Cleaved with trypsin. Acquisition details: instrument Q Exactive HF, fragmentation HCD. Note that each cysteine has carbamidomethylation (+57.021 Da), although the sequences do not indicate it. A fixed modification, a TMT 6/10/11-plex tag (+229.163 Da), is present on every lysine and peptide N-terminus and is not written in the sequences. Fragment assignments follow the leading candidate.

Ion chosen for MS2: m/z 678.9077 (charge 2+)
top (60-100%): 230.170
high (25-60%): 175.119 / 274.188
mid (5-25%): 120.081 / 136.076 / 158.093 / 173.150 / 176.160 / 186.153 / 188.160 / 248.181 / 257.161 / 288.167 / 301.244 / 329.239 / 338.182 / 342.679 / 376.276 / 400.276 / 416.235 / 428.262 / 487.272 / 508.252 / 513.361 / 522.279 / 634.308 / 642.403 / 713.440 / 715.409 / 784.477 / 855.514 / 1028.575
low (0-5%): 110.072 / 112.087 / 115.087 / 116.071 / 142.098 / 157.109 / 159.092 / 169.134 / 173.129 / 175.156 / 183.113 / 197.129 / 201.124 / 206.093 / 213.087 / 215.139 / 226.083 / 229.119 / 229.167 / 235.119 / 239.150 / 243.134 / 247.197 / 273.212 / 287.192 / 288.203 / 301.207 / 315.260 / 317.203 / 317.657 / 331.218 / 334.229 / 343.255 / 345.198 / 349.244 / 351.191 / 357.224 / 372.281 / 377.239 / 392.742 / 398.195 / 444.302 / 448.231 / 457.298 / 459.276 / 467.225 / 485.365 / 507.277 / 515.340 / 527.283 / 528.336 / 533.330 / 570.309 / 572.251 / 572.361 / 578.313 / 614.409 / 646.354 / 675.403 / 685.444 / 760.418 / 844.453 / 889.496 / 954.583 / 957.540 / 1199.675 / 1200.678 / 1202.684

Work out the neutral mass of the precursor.
M = (m/z − 1.00728) × 2 = 1355.801 Da.

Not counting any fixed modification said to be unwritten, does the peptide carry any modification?
Nope.

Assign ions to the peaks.
230.170 = cleaved tag | 175.119 = y1 | 274.188 = y2 | 329.239 = b1 | 158.093 = y1-NH3 | 301.244 = a1 | 400.276 = b2 | 642.403 = b4 | 713.440 = b5 | 784.477 = b6 | 1028.575 = y10 | 855.514 = b7 | 513.361 = b3 | 257.161 = y2-NH3 | 715.409 = y7 | 112.087 = imm. R-NH3 | 957.540 = y9 | 685.444 = a5 | 954.583 = b8 | 157.109 = y1-H2O | 372.281 = a2 | 844.453 = y8 | 614.409 = a4 | 485.365 = a3

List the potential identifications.
VALEAAAVEVR [confident, 99%]

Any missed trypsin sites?
No.

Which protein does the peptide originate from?
Uncharacterized protein (EMIHUDRAFT_431854, R1G1H5), residues 105 to 115.

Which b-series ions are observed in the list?
b1, b2, b3, b4, b5, b6, b7 and b8.